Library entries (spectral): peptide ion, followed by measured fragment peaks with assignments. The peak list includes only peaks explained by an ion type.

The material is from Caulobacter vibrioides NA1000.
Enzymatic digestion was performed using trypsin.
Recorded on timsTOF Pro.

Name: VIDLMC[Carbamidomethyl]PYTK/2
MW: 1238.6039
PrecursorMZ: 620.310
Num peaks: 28
213.159 2 b2
261.125 1 internal-PY
328.186 30 b3
342.202 4 internal-IDL
344.158 2 internal-PYT-H2O
360.158 3 internal-DLM
362.170 4 internal-PYT
393.216 1 y3-H2O
400.182 3 y6^2
411.222 8 y3
413.274 5 a4
421.157 8 internal-C[Carbamidomethyl]PY
441.267 4 b4
490.261 3 y4-H2O
508.276 51 y4
514.242 2 y8^2
520.190 5 internal-DLMC[Carbamidomethyl]
522.199 9 internal-C[Carbamidomethyl]PYT
552.193 2 internal-MC[Carbamidomethyl]PY
650.300 3 y5-H2O
651.278 4 y5-NH3
668.305 47 y5
799.347 35 y6
912.432 26 y7
1009.448 1 y8-H2O
1010.448 4 y8-NH3
1027.457 100 y8
1140.546 12 y9
How sure: very high